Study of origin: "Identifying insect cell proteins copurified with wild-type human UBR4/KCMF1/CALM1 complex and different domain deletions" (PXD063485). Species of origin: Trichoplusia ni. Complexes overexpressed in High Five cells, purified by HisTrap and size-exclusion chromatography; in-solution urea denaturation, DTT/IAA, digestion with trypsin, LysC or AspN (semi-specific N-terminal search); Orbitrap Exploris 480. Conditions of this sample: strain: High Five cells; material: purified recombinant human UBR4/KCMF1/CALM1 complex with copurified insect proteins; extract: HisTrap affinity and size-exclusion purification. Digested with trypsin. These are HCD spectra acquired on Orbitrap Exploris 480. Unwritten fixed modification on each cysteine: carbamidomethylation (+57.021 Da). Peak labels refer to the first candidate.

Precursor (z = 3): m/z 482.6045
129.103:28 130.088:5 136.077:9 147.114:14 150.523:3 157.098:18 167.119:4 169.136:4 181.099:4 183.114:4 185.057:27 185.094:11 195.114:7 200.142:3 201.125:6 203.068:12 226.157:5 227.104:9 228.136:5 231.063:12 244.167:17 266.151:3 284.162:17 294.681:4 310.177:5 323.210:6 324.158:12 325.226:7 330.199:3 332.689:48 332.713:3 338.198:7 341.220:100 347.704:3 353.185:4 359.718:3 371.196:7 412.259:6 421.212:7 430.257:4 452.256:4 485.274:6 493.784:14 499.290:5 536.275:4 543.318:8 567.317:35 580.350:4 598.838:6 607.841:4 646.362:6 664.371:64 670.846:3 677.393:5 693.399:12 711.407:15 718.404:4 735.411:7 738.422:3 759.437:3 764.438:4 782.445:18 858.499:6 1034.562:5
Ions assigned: y1-H2O at 129.103 | y1-NH3 at 130.088 | y1 at 147.114 | a2 at 157.098 | int. PP-CO at 167.119 | b2 at 185.094 | int. PP at 195.114 | y2-H2O at 226.157 | int. PE at 227.104 | y2 at 244.167 | b3-H2O at 266.151 | b3 at 284.162 | y3-H2O at 323.210 | int. PPE at 324.158 | int. PVK at 325.226 | y6^2+ at 332.689 | y3 at 341.220 | int. PTTA at 371.196 | b4 at 412.259 | int. PPEP at 421.212 | y4-H2O at 452.256 | y5 at 567.317 | y6-H2O at 646.362 | y6 at 664.371 | b7-H2O at 693.399 | b7 at 711.407 | y7 at 735.411 | b8-H2O at 764.438 | b8 at 782.445 | y10 at 1034.562
First choice: SPVKPTTAPPEPPK - 99%
Elemental formula: C66H108N16O20; Monoisotopic mass: 1444.7926 Da; Error: -0.6 ppm; Matched intensity: 71%; Cleavages seen: 9 of 13; Organism: Trichoplusia ni; Neutral mass: 1444.792 Da; Order not shown by the fragments: S1-P2, P5-T7, P10-E11